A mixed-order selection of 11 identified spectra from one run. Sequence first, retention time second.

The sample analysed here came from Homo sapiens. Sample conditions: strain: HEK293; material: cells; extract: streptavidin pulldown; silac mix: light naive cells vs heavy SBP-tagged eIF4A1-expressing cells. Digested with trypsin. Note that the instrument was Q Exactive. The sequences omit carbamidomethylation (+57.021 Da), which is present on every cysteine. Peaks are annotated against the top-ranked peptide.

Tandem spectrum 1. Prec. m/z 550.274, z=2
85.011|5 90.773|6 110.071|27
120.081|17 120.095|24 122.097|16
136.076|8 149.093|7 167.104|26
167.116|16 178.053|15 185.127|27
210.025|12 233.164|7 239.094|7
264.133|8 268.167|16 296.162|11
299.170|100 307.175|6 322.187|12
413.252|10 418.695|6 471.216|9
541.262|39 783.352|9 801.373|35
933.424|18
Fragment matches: 185.127 -> y1 +R[Label:13C(6)15N(4)]; 299.170 -> y3 +GG; 471.216 -> y5 +GD; 933.424 -> y9; 413.252 -> b3 +R[Label:13C(6)15N(4)]FV; 801.373 -> b7; 167.116 -> y1-18; 541.262 -> prec-18(2+); 120.081 -> imm F
Peptide: R[Label:13C(6)15N(4)]FVSEGDGGR[Label:13C(6)15N(4)], 99%
Recorded at 25.3 min

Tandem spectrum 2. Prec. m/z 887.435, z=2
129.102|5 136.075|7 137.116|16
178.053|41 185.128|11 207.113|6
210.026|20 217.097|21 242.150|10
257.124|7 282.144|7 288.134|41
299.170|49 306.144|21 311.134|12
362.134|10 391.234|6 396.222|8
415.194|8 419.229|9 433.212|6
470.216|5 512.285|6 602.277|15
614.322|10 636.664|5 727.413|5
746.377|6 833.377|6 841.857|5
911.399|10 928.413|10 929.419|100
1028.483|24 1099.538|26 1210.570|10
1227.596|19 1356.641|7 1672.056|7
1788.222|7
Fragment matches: 185.128 -> y1 +R[Label:13C(6)15N(4)]; 299.170 -> y2 +N; 602.277 -> y5 +STD; 929.419 -> y8 +PTE; 1028.483 -> y9 +V; 1099.538 -> y10 +A; 1227.596 -> y11 +Q; 306.144 -> b3 +FSA; 419.229 -> b4 +L; 746.377 -> b7 +QQA; 282.144 -> y2-17; 911.399 -> y8-18; 1210.570 -> y11-17; 217.097 -> b2-18; 288.134 -> b3-18; 207.113 -> a2; 391.234 -> a4; 242.150 -> int. LQ; 257.124 -> int. QQ; 396.222 -> int. QAVP
Peptide: FSALQQAVPTESTDNR[Label:13C(6)15N(4)], 99%
Recorded at 54.5 min

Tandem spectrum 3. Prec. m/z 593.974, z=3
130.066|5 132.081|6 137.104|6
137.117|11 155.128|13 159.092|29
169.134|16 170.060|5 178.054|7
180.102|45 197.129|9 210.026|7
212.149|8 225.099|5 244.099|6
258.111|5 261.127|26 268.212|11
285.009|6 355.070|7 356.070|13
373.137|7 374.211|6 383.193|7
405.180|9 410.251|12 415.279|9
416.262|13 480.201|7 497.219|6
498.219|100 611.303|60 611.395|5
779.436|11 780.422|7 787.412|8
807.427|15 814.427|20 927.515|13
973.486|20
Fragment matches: 155.128 -> y1 +K[Label:13C(6)15N(2)]; 268.212 -> y2 +L; 415.279 -> y3 +F; 787.412 -> y6 +DQE; 973.486 -> y7 +W; 383.193 -> b3 +R[Label:13C(6)15N(4)]TD; 498.219 -> b4 +D; 611.303 -> b5 +I; 807.427 -> b7 +PV; 137.117 -> y1-18; 779.436 -> a7; 169.134 -> int. PV-28; 197.129 -> int. PV; 258.111 -> int. QE; 373.137 -> int. DQE; 405.180 -> int. QEF; 159.092 -> imm W
Peptide: R[Label:13C(6)15N(4)]TDDIPVWDQEFLK[Label:13C(6)15N(2)], 99%
Recorded at 75.3 min

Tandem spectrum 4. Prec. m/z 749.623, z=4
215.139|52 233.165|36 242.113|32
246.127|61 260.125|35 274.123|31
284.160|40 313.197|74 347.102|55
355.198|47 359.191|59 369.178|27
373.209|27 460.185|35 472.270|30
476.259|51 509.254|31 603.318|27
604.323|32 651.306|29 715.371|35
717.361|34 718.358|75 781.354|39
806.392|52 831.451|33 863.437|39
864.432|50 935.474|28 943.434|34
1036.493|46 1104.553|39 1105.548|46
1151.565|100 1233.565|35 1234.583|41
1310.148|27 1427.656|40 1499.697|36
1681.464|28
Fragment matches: 313.197 -> y3 +SAK[Label:13C(6)15N(2)]; 476.259 -> y4 +Y; 604.323 -> y5 +Q; 718.358 -> y6 +N; 831.451 -> y7 +L; 509.254 -> y9(2+) +GE; 1104.553 -> y10 +S; 1233.565 -> y11 +E; 1427.656 -> y13 +GH; 806.392 -> y15(2+) +IA; 215.139 -> b2 +IT; 373.209 -> b4 +SA; 472.270 -> b5 +V; 715.371 -> b7 +WG; 284.160 -> b3-18; 355.198 -> b4-18; 242.113 -> int. TSA-18; 246.127 -> int. CI-28; 260.125 -> int. TSA; 274.123 -> int. CI; 347.102 -> int. GEC; 359.191 -> int. TSAV; 460.185 -> int. LGEC; 1105.548 -> y10+i
Peptide: ITSAVWGPLGECIIAGHESGELNQYSAK[Label:13C(6)15N(2)], 99%
Recorded at 82.1 min

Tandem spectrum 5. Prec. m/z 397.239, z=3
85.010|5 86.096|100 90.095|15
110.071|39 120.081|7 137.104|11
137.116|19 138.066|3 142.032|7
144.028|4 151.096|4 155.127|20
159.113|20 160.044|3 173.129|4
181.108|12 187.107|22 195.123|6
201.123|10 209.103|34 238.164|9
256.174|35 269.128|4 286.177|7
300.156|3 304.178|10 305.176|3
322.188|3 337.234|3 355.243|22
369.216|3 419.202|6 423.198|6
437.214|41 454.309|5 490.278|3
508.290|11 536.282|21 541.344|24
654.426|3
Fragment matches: 155.127 -> y1 +K[Label:13C(6)15N(2)]; 256.174 -> y2 +T; 355.243 -> y3 +V; 454.309 -> y4 +V; 541.344 -> y5 +S; 654.426 -> y6 +L; 209.103 -> b2 +HA; 322.188 -> b3 +L; 437.214 -> b4 +D; 536.282 -> b5 +V; 137.116 -> y1-18; 238.164 -> y2-18; 337.234 -> y3-18; 304.178 -> b3-18; 419.202 -> b4-18; 181.108 -> a2; 508.290 -> a5; 159.113 -> int. SV-28; 173.129 -> int. LS-28; 187.107 -> int. SV; 201.123 -> int. LS; 286.177 -> int. SVV; 300.156 -> int. ALD; 86.096 -> imm L/I; 110.071 -> imm H
Peptide: HALDVLSVVTK[Label:13C(6)15N(2)], 99%
Recorded at 63.6 min

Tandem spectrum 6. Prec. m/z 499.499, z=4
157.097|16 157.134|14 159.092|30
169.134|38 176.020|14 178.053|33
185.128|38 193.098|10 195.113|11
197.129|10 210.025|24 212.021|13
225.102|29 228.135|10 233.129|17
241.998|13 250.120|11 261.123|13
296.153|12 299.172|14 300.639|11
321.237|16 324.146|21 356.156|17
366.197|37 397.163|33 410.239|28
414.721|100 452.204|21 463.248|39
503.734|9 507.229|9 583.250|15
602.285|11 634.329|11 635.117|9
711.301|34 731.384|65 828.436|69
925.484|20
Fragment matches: 185.128 -> y1 +R[Label:13C(6)15N(4)]; 157.097 -> y2(2+) +Q; 410.239 -> y3 +P; 634.329 -> y5 +SH; 731.384 -> y6 +P; 366.197 -> y6(2+); 828.436 -> y7 +P; 414.721 -> y7(2+); 925.484 -> y8 +P; 463.248 -> y8(2+); 397.163 -> b3 +MQH; 583.250 -> b4 +W; 711.301 -> b5 +Q; 356.156 -> b5(2+); 169.134 -> int. PV-28; 195.113 -> int. PP; 197.129 -> int. PV; 233.129 -> int. YP-28; 261.123 -> int. YP; 296.153 -> int. HW-28; 324.146 -> int. HW; 452.204 -> int. QHW; 159.092 -> imm W
Peptide: MQHWQPVYPPPSHPQR[Label:13C(6)15N(4)], 99%
Recorded at 48.4 min

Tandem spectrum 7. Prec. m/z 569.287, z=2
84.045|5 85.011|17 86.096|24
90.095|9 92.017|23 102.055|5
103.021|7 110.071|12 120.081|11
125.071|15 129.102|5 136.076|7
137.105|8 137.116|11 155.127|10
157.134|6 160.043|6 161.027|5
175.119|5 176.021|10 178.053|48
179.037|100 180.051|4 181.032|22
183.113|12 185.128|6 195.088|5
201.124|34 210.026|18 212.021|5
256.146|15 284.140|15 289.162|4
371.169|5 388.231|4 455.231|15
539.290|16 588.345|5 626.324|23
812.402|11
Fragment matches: 155.127 -> y1 +K[Label:13C(6)15N(2)]; 539.290 -> y5; 626.324 -> y6 +S; 812.402 -> y7 +W; 455.231 -> y8(2+) +P; 137.116 -> y1-18; 102.055 -> a1; 201.124 -> a2; 84.045 -> imm E-18
Peptide: EVPWSPSAEK[Label:13C(6)15N(2)], 99%
Recorded at 48.4 min

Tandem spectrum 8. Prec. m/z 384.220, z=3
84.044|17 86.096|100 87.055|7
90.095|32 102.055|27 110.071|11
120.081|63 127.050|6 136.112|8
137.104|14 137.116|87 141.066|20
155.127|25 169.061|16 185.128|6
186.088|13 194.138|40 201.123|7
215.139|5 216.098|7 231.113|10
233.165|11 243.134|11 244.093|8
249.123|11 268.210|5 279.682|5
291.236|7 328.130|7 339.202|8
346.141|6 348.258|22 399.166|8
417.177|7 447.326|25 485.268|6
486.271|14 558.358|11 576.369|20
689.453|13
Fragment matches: 155.127 -> y1 +K[Label:13C(6)15N(2)]; 291.236 -> y2 +K[Label:13C(6)15N(2)]; 348.258 -> y3 +G; 447.326 -> y4 +V; 576.369 -> y5 +E; 689.453 -> y6 +L; 186.088 -> b2 +AN; 137.116 -> y1-18; 558.358 -> y5-18; 279.682 -> y5-18(2+); 169.061 -> b2-17; 194.138 -> int. GK[Label:13C(6)15N(2)]; 215.139 -> int. LE-28; 216.098 -> int. NE-28; 243.134 -> int. LE; 244.093 -> int. NE; 84.044 -> imm E-18; 86.096 -> imm L/I; 87.055 -> imm N; 102.055 -> imm E; 120.081 -> imm F
Peptide: ANEFLEVGK[Label:13C(6)15N(2)]K[Label:13C(6)15N(2)], 99%
Recorded at 44.4 min

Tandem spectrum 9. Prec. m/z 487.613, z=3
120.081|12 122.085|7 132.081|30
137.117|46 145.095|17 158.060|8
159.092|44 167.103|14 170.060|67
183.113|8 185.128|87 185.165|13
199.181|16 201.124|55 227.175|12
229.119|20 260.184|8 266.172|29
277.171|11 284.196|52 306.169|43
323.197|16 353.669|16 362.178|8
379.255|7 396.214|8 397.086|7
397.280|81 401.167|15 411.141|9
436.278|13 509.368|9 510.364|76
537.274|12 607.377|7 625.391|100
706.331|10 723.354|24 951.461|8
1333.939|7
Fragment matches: 185.128 -> y1 +R[Label:13C(6)15N(4)]; 284.196 -> y2 +V; 397.280 -> y3 +I; 510.364 -> y4 +L; 625.391 -> y5 +D; 323.197 -> b2 +WK[Label:13C(6)15N(2)]; 436.278 -> b3 +L; 723.354 -> b6 +GDD; 362.178 -> b6(2+); 951.461 -> b8 +ID; 607.377 -> y5-18; 306.169 -> b2-17; 706.331 -> b6-17; 353.669 -> b6-17(2+); 199.181 -> int. LI-28; 201.124 -> int. DI-28; 227.175 -> int. LI; 229.119 -> int. DI; 401.167 -> int. LGDD; 159.092 -> imm W
Peptide: WK[Label:13C(6)15N(2)]LGDDIDLIVR[Label:13C(6)15N(4)], 99%
Recorded at 81.3 min

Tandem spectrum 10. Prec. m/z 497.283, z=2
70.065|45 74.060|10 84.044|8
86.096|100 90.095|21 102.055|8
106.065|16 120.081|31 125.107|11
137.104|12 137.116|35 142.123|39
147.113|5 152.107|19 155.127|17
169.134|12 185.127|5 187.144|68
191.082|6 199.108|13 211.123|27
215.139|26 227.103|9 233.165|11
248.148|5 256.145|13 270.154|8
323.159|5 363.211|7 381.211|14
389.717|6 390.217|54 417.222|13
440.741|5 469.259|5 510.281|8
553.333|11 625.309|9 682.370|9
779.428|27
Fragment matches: 155.127 -> y1 +K[Label:13C(6)15N(2)]; 270.154 -> y2 +D; 417.222 -> y3 +F; 553.333 -> y4 +K[Label:13C(6)15N(2)]; 682.370 -> y5 +E; 779.428 -> y6 +P; 390.217 -> y6(2+); 440.741 -> y7(2+) +T; 215.139 -> b2 +LT; 137.116 -> y1-18; 381.211 -> y6-18(2+); 187.144 -> a2; 199.108 -> int. TP; 227.103 -> int. PE; 363.211 -> int. PEK[Label:13C(6)15N(2)]; 510.281 -> int. PEK[Label:13C(6)15N(2)]F; 625.309 -> int. PEK[Label:13C(6)15N(2)]FD; 70.065 -> imm P; 74.060 -> imm T; 84.044 -> imm E-18; 86.096 -> imm L/I; 102.055 -> imm E; 120.081 -> imm F
Peptide: LTPEK[Label:13C(6)15N(2)]FDK[Label:13C(6)15N(2)], 99%
Recorded at 32.4 min

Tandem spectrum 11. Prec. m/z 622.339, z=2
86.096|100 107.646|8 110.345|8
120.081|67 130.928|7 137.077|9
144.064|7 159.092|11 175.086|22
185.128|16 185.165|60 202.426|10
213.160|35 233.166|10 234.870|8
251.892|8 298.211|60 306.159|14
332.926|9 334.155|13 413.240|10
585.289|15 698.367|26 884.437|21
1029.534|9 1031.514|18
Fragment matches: 185.128 -> y1 +R[Label:13C(6)15N(4)]; 298.211 -> y2 +L; 413.240 -> y3 +D; 585.289 -> y5 +GD; 698.367 -> y6 +L; 884.437 -> y7 +W; 1031.514 -> y8 +F; 213.160 -> b2 +IV; 185.165 -> a2; 306.159 -> int. FW-28; 334.155 -> int. FW; 86.096 -> imm L/I; 120.081 -> imm F; 159.092 -> imm W
Peptide: IVFWLGDDLR[Label:13C(6)15N(4)], 99%
Recorded at 86.7 min